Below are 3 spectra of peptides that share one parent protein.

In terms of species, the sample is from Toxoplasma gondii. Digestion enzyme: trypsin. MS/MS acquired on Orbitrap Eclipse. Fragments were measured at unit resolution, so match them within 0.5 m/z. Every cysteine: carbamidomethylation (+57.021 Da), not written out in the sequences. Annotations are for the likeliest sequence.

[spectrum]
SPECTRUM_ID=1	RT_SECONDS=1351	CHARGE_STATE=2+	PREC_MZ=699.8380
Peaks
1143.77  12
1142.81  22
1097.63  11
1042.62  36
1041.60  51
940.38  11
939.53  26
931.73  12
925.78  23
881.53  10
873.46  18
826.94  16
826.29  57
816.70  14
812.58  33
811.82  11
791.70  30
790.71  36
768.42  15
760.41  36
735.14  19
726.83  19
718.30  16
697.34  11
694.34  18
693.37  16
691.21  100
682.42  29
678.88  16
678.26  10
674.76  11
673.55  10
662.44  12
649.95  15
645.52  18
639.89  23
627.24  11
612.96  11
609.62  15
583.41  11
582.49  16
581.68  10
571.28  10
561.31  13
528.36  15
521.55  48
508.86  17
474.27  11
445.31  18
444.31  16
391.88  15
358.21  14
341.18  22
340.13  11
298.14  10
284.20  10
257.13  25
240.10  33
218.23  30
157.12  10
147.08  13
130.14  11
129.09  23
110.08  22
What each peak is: 691.21 precursor-H2O^2, 1041.60 y9, 521.55 y9^2, 1042.62 y9 13C, 760.41 y6, 240.10 b2-NH3, 257.13 b2, 341.18 b3-NH3, 110.08 imm(H), 873.46 y7, 358.21 b3, 147.08 y1, 340.13 b3-H2O, 1097.63 b10-H2O, 284.20 y2
Best candidate: QQTPALTDEMHK
Reliability: 99%
Also possible: none close

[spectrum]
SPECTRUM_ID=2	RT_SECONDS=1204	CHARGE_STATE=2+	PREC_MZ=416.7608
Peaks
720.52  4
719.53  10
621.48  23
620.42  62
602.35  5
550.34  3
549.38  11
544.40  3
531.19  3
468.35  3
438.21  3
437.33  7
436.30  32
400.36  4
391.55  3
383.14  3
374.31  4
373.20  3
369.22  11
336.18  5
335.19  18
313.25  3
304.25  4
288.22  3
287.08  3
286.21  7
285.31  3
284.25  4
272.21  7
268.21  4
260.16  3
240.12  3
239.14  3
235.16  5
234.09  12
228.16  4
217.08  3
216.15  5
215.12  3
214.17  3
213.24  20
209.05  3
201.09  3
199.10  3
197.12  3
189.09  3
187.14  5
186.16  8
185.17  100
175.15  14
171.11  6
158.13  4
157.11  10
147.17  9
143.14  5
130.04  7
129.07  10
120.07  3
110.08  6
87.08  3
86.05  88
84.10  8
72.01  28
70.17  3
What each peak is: 185.17 a2, 620.42 y6, 436.30 y4, 72.01 imm(V), 621.48 y6 13C, 213.24 b2, 335.19 y3, 234.09 y2, 549.38 y5, 719.53 y7, 129.07 y1-H2O, 147.17 y1, 437.33 y4 13C, 216.15 y2-H2O, 720.52 y7 13C, 284.25 b3, 550.34 y5 13C
Best candidate: LVAITTSK
Reliability: 99%
Also possible: none close

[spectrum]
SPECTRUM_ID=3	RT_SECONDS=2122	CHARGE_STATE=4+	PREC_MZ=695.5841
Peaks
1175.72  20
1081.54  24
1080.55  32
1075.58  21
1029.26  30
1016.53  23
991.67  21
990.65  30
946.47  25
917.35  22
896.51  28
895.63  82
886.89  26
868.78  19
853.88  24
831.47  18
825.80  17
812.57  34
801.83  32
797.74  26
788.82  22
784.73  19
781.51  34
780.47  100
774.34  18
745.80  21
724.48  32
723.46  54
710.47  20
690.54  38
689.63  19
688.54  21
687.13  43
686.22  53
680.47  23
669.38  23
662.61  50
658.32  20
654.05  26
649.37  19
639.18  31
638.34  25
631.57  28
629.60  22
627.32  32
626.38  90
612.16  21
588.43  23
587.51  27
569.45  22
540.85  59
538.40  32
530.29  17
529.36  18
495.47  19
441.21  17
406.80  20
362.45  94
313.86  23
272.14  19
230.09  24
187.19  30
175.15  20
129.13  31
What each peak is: 780.47 y8, 362.45 y7^2, 626.38 y6, 895.63 b19^2, 723.46 y7, 781.51 y8 13C, 724.48 y7 13C, 538.40 b11^2, 627.32 y6 13C, 1029.26 b22^2, 990.65 y10, 946.47 b10, 669.38 b7-H2O or y21^3, 313.86 y6^2, 788.82 y16^2, 688.54 y13^2, 612.16 y19^3, 1075.58 b11, 991.67 y10 13C, 175.15 y1, 272.14 y2, 774.34 b8, 831.47 b9 or b18^2, 529.36 y5
Best candidate: GKGDEEASGDEGASGGKEQPLGPPSGIPR
Reliability: 99%
Also possible: none close

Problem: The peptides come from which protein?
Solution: Rhoptry kinase family protein ROP40 (Incomplete catalytic triad) (ROP40, S8G8N6).

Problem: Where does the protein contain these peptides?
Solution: GKGDEEASGDEGASGGKEQPLGPPSGIPR (91-119), QQTPALTDEMHK (188-199), LVAITTSK (367-374).

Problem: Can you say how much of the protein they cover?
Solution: covered=49; length=525 residues; coverage=9%